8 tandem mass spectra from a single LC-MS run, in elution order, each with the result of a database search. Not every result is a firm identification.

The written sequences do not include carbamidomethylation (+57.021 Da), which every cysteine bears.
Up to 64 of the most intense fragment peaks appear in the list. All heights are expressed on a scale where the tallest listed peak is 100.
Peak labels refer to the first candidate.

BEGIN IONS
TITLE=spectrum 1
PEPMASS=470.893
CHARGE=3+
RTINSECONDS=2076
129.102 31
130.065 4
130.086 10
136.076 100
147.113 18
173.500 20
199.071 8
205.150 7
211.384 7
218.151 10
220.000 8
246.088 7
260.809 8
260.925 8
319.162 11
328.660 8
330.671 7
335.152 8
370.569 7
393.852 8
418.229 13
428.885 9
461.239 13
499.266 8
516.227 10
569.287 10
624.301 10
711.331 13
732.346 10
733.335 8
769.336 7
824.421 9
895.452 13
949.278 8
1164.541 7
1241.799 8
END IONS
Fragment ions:
y1-H2O+ 129.102
y1-NH3+ 130.086
Imm-Y 136.076
y1+ 147.113
y2+ 218.151
y4+ 461.239
b4+ 516.227
y5+ 624.301
y6+ 711.331
y7+ 824.421
y8+ 895.452
Possible sequences:
#1 YTNHALSYDQAK (99%)
PTMs: none
Formula: C62H91N17O21
Share of listed intensity explained: 53%
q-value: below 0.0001
Species: Mus musculus
Stretches of unproven order: Y1-H4, D9-Q10

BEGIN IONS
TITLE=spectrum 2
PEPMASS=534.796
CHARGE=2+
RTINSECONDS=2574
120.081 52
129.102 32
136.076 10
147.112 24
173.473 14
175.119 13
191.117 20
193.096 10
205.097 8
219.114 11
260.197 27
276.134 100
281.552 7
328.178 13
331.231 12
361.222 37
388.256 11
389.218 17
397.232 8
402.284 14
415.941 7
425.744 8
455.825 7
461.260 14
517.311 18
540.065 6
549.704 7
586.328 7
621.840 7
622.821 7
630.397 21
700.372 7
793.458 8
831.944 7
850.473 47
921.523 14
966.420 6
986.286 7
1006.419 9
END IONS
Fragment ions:
Imm-F 120.081
Imm-Y 136.076
y1+ 175.119
a2+ 191.117
b2+ 219.114
b3+ 276.134
y6++ 397.232
y3+ 402.284
y7++ 425.744
y8++ 461.260
y4+ 517.311
y5+ 630.397
y6+ 793.458
y7+ 850.473
y8+ 921.523
Possible sequences:
#1 FAGYIDKVR (99%)
PTMs: none
Formula: C50H77N13O13
Share of listed intensity explained: 55%
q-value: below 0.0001
Species: Mus musculus
Stretches of unproven order: K7-V8

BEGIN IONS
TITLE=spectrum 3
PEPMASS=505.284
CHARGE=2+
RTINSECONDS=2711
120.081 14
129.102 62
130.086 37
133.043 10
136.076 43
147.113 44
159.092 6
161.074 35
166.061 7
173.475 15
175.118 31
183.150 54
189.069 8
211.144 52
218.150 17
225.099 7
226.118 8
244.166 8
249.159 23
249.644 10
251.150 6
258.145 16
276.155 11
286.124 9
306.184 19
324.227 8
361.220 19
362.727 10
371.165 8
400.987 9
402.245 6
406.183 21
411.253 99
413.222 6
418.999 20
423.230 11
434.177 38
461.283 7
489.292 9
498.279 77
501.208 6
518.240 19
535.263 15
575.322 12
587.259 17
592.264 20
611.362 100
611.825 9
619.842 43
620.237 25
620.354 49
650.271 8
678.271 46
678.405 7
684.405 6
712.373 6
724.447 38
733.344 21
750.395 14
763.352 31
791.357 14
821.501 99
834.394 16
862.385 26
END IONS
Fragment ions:
a2+ 161.074
y1+ 175.118
b2+ 189.069
y4++ 249.644
b3+ 286.124
y5++ 306.184
int. PLL 324.227
y3+ 361.220
y6++ 362.727
y7-H2O++ 402.245
y7++ 411.253
y4+ 498.279
y5+ 611.362
y6+ 724.447
y7+ 821.501
Possible sequences:
#1 GMPLLHSVR (99%)
PTMs: none
Formula: C44H76N14O11S
Share of listed intensity explained: 37%
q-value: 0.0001
Species: Mus musculus
Stretches of unproven order: G1-M2, S7-V8

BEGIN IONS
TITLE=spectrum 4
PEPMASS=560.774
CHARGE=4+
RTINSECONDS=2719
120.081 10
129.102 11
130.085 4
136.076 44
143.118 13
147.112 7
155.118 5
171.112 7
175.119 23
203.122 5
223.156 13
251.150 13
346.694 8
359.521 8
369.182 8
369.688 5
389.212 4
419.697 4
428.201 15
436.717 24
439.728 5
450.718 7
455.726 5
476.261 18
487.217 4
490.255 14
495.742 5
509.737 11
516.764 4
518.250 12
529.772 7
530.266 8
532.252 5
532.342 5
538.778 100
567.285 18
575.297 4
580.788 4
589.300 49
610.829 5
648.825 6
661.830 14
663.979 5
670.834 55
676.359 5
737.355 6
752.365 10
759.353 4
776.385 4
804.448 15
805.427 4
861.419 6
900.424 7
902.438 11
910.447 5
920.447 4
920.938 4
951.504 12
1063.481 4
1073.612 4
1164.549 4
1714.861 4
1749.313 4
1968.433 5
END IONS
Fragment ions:
Imm-F 120.081
Imm-Y 136.076
y1+ 175.119
a2+ 223.156
b2+ 251.150
y5++ 346.694
y9+++ 359.521
b6++ 369.182
y3+ 389.212
y7++ 439.728
b7++ 450.718
int. KEND 487.217
y8++ 490.255
y9-H2O++ 529.772
y9-NH3++ 530.266
b8++ 532.252
y9++ 538.778
y10-NH3++ 580.788
y10++ 589.300
y11-H2O++ 661.830
y16+++ 663.979
y11++ 670.834
b6+ 737.355
y12++ 752.365
y7-NH3+ 861.419
b7+ 900.424
b8+ 1063.481
b9+ 1164.549
Possible sequences:
#1 HIKENDYYTPTGEFRVDR (99%)
PTMs: none
Formula: C99H146N28O32
Share of listed intensity explained: 61%
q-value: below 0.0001
Species: Mus musculus
Stretches of unproven order: H1-I2, K3-D6, G12-E13, F14-R15, V16-D17

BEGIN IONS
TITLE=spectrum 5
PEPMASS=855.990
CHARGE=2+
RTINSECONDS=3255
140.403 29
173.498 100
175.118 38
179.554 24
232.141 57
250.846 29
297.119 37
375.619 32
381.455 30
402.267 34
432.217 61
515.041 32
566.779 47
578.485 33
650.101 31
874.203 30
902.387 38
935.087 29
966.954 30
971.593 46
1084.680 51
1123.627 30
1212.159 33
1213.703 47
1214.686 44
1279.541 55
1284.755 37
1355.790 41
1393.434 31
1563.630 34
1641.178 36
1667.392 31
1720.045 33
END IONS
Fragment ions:
y4+ 402.267
y9+ 971.593
y10+ 1084.680
y11+ 1213.703
y12+ 1284.755
y13+ 1355.790
Possible sequences:
#1 LGNAAAELAIKEQALAK (90%)
PTMs: none
Formula: C75H131N21O24
Share of listed intensity explained: 20%
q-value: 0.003
Stretches of unproven order: L1-A4, A9-Q13, A14-K17

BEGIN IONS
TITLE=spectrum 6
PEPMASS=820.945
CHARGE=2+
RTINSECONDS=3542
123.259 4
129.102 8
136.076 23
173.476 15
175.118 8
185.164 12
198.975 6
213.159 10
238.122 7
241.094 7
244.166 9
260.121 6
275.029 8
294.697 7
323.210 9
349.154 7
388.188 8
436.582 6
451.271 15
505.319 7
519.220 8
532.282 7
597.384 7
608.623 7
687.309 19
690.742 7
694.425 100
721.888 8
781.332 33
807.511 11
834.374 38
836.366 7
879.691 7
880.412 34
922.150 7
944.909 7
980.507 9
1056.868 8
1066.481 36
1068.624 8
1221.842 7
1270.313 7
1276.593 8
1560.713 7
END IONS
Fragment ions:
y1-H2O+ 129.102
Imm-Y 136.076
y2+ 244.166
int. PPK 323.210
b3+ 388.188
b6+ 687.309
y6+ 694.425
y7+ 807.511
b7+ 834.374
y9+ 1068.624
Possible sequences:
#1 [Gln->pyro-Glu]-QIYGQNFIPPKQPK (90%)
PTMs: cyclisation to pyroglutamate on the N-terminus
Formula: C78H117N19O20
Share of listed intensity explained: 40%
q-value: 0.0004
Species: Mus musculus
Stretches of unproven order: Q1-Y3, G4-Q5, P9-Q12, P13-K14

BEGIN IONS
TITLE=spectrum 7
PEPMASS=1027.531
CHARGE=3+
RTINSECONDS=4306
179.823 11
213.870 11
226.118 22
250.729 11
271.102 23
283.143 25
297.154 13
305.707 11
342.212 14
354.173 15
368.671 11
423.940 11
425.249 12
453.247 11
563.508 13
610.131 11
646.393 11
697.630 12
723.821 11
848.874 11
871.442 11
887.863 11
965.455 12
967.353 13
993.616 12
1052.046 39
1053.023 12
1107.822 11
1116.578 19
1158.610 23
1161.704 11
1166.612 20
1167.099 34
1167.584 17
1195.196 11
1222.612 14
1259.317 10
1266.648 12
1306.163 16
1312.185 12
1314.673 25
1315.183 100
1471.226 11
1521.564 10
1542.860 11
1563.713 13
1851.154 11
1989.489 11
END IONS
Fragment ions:
int. AGP 226.118
y2+ 271.102
int. QPA 297.154
a5+ 425.249
b5+ 453.247
y18++ 1052.046
y9+ 1158.610
y21++ 1166.612
y24-NH3++ 1306.163
y24++ 1314.673
Possible sequences:
#1 VAGPQPAQTGAPQGSLGEYLFERLTLKHD (60%)
#2 none of these (40%)

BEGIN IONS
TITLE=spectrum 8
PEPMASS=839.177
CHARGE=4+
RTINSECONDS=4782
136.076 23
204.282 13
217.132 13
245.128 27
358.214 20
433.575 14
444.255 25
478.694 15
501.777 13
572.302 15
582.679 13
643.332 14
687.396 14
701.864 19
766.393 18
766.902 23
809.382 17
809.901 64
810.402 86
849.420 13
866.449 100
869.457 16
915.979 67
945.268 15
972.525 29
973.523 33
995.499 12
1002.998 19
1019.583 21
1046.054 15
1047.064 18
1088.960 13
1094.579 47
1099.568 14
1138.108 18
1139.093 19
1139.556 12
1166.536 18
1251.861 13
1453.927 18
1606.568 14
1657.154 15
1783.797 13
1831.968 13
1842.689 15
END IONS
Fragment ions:
Imm-Y 136.076
int. PF-CO 217.132
int. PF 245.128
int. PFL 358.214
y7++ 444.255
y8++ 501.777
b5+ 572.302
b6+ 643.332
y12++ 701.864
y13++ 766.393
y14++ 809.901
y14++ iso1 810.402
y15++ 866.449
y16++ 915.979
y17++ 972.525
b19-H2O++ 1002.998
y18++ 1046.054
y19++ 1094.579
y20++ 1138.108
b11+ 1166.536
Possible sequences:
#1 TKDQVAYSDASPFLVLSEASLEDLNSRLER (90%)
PTMs: none
Formula: C145H233N39O52
Share of listed intensity explained: 62%
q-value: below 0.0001
Species: Mus musculus
Stretches of unproven order: T1-V5, Y7-A10, A19-E22, L24-R30

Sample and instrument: The origin of the sample is Mus musculus. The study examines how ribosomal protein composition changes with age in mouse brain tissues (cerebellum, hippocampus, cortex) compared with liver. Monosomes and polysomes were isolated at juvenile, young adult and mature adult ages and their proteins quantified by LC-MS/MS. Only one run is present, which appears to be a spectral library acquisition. Conditions of this sample: strain: CD-1 IGS. Enzymatic digestion was performed using trypsin. Instrument = Orbitrap Fusion.